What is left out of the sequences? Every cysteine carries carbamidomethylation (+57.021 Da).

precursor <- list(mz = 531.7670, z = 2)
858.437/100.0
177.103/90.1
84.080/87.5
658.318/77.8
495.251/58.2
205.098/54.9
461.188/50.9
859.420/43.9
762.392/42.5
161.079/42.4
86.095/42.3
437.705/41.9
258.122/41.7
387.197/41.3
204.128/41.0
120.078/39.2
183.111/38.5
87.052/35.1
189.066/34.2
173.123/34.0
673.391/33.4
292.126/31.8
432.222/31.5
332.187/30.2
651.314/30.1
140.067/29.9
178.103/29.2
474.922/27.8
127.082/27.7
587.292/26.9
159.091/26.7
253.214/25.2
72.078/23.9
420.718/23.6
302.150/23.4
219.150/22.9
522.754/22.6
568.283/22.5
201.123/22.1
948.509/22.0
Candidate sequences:
1. GFSLYYQGK: confident
Error: +1.2 ppm; Intensity explained: 50%; Bond coverage: 5 of 8; Protein match: Epidermis-specific secreted glycoprotein EP1 (L484_018658, W9S9U6); Residues: 200-208; Precursor neutral mass: 1061.519 Da
What each peak is: 332.19: y3, 495.25: y4, 658.32: y5, 858.44: y7, 205.10: b2, 292.13: b3, 568.28: b5, 420.72: y7-H2O^2, 387.20: b4-H2O, 177.10: a2, 522.75: parent-H2O^2, 183.11: int. SL-H2O, 201.12: int. SL, 84.08: immonium K-NH3, 86.10: immonium L/I, 120.08: immonium F

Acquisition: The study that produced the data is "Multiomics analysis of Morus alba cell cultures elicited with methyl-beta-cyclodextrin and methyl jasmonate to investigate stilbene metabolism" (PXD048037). This one is from Morus alba. Experimental condition: material: suspension culture cells; extract: total protein, phenol extraction, tryptic digest. Proteins were cut into peptides with trypsin. How were the spectra acquired? On 6550 iFunnel Q-TOF LC/MS, using CID.